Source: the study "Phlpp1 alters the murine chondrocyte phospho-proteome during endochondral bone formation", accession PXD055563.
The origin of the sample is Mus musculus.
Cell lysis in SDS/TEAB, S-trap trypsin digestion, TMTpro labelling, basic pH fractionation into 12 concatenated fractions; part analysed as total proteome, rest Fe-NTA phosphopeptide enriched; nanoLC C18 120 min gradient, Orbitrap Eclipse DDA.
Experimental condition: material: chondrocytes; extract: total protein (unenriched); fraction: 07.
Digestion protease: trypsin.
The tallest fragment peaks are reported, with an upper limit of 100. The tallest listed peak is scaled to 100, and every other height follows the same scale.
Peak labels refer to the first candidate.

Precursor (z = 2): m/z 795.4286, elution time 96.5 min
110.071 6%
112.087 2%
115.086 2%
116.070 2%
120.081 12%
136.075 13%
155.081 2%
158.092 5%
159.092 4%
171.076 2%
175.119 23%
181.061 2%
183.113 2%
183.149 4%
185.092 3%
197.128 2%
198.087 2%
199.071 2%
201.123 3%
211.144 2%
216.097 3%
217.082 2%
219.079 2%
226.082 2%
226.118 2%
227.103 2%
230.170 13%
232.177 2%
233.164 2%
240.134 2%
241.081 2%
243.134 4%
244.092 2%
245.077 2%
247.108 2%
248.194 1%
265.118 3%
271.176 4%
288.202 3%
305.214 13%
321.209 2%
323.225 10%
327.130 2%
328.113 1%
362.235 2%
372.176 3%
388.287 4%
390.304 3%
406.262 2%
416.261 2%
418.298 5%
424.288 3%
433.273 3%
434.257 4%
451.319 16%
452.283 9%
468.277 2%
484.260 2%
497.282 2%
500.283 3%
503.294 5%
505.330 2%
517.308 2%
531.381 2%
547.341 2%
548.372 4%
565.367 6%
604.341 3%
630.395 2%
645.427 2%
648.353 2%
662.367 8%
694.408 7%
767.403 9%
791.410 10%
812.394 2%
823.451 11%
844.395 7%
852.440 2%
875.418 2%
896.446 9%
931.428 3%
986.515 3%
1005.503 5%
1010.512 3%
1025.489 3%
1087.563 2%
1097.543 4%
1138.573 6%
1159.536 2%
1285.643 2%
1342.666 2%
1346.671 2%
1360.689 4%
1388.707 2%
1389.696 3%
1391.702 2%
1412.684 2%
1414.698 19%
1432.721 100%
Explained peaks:
175.12 → y1 +R
288.20 → y2 +L
416.26 → y3 +Q
503.29 → y4 +S
604.34 → y5 +T
767.40 → y6 +Y
896.45 → y7 +E
1025.49 → y8 +E
1138.57 → y9 +L
452.28 → b1 +(+304.21)-F
565.37 → b2 +L
694.41 → b3 +E
823.45 → b4 +E
986.52 → b5 +Y
1087.56 → b6 +T
158.09 → y1-NH3
271.18 → y2-NH3
424.29 → a1
372.18 → LEE internal
112.09 → imm(R-NH3)
120.08 → imm(F)
136.08 → imm(Y)
305.21 → intact tag
Best match: (+304.21)-FLEEYTSQLR
Confidence in the match: 99%
Mods: a TMTpro tag on the N-terminus | Formula: C66[13C]7H113N15[15N]2O22 | Error: +0.3 ppm | Matched intensity: 31% | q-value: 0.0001 | Protein match: WASH complex subunit 4 (Washc4, Q3UMB9) | Protein positions: 34-43
Probable second peptide in the scan: (+304.21)-ELDEVDMSDLSPEEQWR/3 at m/z 794.71, with b2 547.34, b3 662.37, b4 791.41, y6 844.40, y7 931.43, b6 1005.50, y9 1159.54